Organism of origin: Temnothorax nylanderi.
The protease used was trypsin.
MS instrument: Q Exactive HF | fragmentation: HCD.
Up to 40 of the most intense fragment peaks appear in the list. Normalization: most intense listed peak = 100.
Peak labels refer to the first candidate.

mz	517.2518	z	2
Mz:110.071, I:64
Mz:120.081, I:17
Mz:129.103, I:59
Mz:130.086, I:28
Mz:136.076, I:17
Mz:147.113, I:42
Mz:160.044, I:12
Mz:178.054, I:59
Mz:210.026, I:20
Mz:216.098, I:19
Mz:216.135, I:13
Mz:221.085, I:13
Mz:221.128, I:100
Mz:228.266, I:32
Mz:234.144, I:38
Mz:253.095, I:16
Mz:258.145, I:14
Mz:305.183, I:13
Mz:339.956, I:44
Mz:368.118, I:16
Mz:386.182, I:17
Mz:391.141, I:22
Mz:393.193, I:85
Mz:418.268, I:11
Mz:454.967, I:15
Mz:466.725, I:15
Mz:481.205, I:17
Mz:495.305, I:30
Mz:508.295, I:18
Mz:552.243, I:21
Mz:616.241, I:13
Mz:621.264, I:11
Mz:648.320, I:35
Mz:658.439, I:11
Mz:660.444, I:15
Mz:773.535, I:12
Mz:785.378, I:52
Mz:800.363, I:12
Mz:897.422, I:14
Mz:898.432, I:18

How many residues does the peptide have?
9 residues.

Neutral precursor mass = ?
Result 1032.489 Da; calc: (m/z − 1.00728) × 2.

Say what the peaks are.
- 221.128: a2
- 393.193: y7 2+
- 110.071: immonium H
- 129.103: y1-H2O
- 785.378: y7
- 147.113: y1
- 234.144: y2
- 648.320: y6
- 130.086: y1-NH3
- 120.081: immonium F
- 481.205: internal HDDL
- 386.182: b3
- 368.118: internal HDD
- 253.095: internal HD
- 466.725: y8 2+
- 258.145: y5-H2O 2+
- 305.183: y3
- 216.135: y2-H2O
- 616.241: b5
- 800.363: b7
- 418.268: y4

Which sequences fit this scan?
* TFHDDLASK [99%]

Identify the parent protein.
Phenoloxidase-activating factor 2 (LOC112464586, A0A6J1QYM5, Temnothorax curvispinosus), residues 146 to 154; the same sequence is also encoded elsewhere (other genes: 1).

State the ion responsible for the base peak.
The peak at m/z 221.128 comes from a2, that is, the first 2 residues (TF), charge 1+, minus CO.

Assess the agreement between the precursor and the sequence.
Calc. m/z 517.2511, error +1.4 ppm.

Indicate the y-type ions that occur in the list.
y1, y2, y3, y4, y6, y7 and y8.